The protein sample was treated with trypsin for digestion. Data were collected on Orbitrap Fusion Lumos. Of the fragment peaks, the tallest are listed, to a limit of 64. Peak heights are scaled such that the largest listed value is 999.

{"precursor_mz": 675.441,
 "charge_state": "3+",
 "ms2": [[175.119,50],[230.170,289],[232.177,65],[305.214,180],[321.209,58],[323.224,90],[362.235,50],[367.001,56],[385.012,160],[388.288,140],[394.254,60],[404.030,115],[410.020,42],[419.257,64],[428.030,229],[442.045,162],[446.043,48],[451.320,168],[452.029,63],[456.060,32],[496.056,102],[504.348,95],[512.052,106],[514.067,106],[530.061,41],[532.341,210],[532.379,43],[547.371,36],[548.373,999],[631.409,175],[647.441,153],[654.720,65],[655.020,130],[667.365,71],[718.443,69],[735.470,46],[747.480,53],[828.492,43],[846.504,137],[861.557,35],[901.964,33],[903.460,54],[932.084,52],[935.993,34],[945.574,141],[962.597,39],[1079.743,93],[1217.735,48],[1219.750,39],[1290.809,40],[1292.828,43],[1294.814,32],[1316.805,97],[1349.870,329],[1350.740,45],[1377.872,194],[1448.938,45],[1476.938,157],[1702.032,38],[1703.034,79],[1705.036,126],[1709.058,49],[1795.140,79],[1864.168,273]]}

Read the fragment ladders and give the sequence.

Precursor (3+) at m/z 675.441: neutral mass 2023.301 Da.

The y series is read from the C-terminus and starts from water plus a proton (19.018):
y1 451.320: +432.302 = K(+304.21)
y2 548.373: +97.053 = P
y3 647.441: +99.068 = V
y4 1079.743: +432.302 = K(+304.21)
The whole peptide (MH+) lies 944.57 above the last y ion, matching an unassigned stretch

b ladder, starting at 1.007 for a proton, read from the N-terminus:
b1 362.235: +361.228 = G with the terminal +304.21
b2 419.257: +57.022 = G
b3 532.341: +113.084 = L/I
b4 631.409: +99.068 = V
b5 718.443: +87.034 = S
b6 846.504: +128.061 = Q
b7 945.574: +99.070 = V
b8 1377.872: +432.298 = K(+304.21)
b9 1476.938: +99.066 = V
Remainder from the last b ion to MH+ minus water: 529.36 = a gap that could be K(+304.21) + P

The peptide comes out as [+304.2071]-GGIVSQVK[+304.2071]VPK[+304.2071], calculated mass 2023.298 Da. The masses do not tell L from I, so that choice is not read from the ladders.

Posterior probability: 99%
Labelled peaks: 305.214 = tag ion | 362.235 = b1+ | 419.257 = b2+ | 451.320 = y1+ | 504.348 = a3+ | 532.341 = b3+ | 548.373 = y2+ | 631.409 = b4+ | 647.441 = y3+ | 718.443 = b5+ | 828.492 = b6-H2O+ | 846.504 = b6+ | 945.574 = b7+ | 1079.743 = y4+ | 1349.870 = a8+ | 1377.872 = b8+ | 1448.938 = a9+ | 1476.938 = b9+